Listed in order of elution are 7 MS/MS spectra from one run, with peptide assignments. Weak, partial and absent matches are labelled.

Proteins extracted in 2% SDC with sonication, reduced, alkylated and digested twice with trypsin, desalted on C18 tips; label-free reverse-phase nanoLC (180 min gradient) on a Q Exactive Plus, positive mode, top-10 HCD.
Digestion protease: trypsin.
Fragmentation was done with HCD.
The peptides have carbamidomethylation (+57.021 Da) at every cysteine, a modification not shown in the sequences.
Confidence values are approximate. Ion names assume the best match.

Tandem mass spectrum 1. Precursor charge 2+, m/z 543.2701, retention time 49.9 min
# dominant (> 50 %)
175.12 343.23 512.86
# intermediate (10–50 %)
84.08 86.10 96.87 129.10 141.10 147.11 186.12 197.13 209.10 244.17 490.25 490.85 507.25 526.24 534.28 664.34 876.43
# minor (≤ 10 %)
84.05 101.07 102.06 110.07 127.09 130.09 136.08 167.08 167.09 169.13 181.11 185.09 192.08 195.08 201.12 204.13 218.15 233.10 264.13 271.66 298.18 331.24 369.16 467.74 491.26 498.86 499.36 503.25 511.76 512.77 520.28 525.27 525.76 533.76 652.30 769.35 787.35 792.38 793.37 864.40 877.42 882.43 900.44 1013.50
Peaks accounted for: no assignments
Top hit: unidentified

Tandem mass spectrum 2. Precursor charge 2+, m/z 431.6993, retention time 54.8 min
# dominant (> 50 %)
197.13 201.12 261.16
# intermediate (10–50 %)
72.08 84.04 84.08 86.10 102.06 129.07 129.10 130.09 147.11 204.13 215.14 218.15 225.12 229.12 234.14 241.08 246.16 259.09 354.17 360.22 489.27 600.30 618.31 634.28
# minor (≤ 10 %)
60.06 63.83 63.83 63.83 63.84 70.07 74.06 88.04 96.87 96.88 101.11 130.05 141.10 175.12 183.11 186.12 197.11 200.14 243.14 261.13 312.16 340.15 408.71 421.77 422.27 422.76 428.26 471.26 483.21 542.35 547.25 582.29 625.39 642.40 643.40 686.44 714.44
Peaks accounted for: 175.12 y1, 246.16 y2, 547.25 y5, 634.28 y6, 229.12 b2, 88.04 a1, 201.12 a2, 86.10 immonium L/I
Top hit: DLSDADAR
Match probability: 35%
Other contenders: something unlisted (65%)
Probable second peptide in the scan: EIEEVGGK (2+, m/z 430.72): 147.11 y1, 204.13 y2, 243.14 b2, 261.16 y3, 360.22 y4, 489.27 y5, 618.31 y6

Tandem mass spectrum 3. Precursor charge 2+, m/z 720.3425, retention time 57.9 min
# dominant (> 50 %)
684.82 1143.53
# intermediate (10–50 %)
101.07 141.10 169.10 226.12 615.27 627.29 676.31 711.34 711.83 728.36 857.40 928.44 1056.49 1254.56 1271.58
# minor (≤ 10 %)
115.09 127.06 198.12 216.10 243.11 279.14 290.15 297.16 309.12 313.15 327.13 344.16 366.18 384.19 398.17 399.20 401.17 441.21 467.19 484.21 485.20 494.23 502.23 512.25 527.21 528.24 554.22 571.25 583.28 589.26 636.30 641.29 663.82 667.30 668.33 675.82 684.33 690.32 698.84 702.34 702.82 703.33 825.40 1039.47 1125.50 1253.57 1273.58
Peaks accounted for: no assignments
Top hit: not identified

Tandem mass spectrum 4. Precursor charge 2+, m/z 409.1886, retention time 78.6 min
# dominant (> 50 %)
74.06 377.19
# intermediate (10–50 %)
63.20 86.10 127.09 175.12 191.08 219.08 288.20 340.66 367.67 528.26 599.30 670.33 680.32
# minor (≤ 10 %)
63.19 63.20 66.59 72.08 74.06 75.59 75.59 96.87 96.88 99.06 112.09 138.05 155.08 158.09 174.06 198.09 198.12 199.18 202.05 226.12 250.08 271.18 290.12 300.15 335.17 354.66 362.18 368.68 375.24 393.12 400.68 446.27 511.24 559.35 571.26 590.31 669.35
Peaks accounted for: no assignments
Top hit: no confident match

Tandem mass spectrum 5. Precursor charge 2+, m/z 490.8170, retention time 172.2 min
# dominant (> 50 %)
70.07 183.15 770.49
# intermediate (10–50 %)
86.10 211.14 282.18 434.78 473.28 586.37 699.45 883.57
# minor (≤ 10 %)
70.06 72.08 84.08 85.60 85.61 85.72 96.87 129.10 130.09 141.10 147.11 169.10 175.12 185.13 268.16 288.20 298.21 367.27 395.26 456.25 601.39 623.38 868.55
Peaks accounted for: 175.12 y1, 288.20 y2, 473.28 y4, 586.37 y5, 699.45 y6, 770.49 y7, 883.57 y8, 211.14 b2, 282.18 b3, 395.26 b4, 456.25 y4-NH3, 183.15 a2, 367.27 a4, 185.13 IA internal, 298.21 IAL internal, 70.07 immonium P, 86.10 immonium L/I
Top hit: PIALLNALR
Match probability: 90%
Mods: none | Precursor error: +1.6 ppm | Backbone bonds with an ion: 7 of 8

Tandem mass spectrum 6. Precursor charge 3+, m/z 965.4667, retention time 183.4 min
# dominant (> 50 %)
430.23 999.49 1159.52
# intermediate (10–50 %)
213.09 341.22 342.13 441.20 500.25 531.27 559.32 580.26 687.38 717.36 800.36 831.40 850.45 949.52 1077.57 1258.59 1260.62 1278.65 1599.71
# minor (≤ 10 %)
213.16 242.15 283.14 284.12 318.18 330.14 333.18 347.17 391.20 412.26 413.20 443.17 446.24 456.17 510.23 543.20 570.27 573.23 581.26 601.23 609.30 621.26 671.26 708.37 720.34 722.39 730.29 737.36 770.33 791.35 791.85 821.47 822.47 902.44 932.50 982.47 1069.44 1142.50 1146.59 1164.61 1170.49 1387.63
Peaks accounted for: no assignments
Top hit: unknown

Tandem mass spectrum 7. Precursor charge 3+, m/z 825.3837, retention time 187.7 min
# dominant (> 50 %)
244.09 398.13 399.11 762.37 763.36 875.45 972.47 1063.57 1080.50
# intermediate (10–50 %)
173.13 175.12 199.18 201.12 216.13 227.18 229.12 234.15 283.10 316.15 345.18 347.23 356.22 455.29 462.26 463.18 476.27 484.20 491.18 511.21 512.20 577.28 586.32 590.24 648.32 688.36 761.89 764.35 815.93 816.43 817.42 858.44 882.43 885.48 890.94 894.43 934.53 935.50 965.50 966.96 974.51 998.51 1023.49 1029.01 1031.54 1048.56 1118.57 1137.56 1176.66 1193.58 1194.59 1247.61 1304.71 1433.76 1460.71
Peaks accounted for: no assignments
Top hit: not identified
Some peaks fit a peptide that may have been co-isolated: SKEQIETMLLELSK (2+, m/z 824.94): 216.13 b2, 234.15 y2, 345.18 b3, 347.23 y3, 476.27 y4, 586.32 b5, 934.53 y8, 1063.57 y9, 1176.66 y10, 1304.71 y11, 1433.76 y12